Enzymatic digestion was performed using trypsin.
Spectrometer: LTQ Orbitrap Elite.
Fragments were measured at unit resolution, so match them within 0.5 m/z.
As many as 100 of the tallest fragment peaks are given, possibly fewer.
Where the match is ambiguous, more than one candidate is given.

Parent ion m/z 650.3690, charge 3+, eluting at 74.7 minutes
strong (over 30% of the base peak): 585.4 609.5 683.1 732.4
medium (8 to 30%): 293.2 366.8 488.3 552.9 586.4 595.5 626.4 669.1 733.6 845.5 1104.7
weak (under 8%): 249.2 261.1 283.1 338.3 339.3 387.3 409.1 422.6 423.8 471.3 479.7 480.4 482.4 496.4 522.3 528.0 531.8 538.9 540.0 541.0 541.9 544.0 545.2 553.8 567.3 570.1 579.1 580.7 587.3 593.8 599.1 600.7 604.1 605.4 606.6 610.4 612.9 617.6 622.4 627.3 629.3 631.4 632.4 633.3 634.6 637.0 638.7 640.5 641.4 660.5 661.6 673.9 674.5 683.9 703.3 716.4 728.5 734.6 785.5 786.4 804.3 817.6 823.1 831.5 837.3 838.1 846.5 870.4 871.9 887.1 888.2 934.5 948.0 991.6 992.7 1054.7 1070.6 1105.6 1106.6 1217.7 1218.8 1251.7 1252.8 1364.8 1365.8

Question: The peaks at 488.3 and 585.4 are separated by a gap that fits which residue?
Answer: They sit 97.1 apart, and that matches proline (P) (residue mass 97.1).

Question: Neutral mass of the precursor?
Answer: 1948.085 Da, where the mass equals 3 times (m/z − 1.00728).

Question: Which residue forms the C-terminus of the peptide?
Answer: It is arginine (R).

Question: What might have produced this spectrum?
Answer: YITEHSLFLLFPTVLR - 99%

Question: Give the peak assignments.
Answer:
y3+ 387.3
y4+ 488.3
y5+ 585.4
y5++ 293.2
y6+ 732.4
y7+ 845.5
y10+ 1218.8
y13++ 786.4
b8+ 991.6
b9+ 1104.7
b9++ 552.9
b10+ 1217.7
b10++ 609.5
b11+ 1364.8
b11++ 683.1
b5-H2O+ 626.4
b9-H2O++ 544.0
b11-H2O++ 673.9
y5+ isotope 586.4
b5-H2O+ isotope 627.3
y6+ isotope 733.6
y7+ isotope 846.5
b8+ isotope 992.7
b11+ isotope 1365.8

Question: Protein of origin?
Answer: Uncharacterized protein (Tb06.3D8.320, Q583U2), residues 109 to 124.

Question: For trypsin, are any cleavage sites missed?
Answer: Missed sites: 0.

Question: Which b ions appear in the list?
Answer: b8, b9, b10 and b11.

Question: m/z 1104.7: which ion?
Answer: Ion b9+ is the peak at m/z 1104.7: the first 9 residues (YITEHSLFL), charge 1+.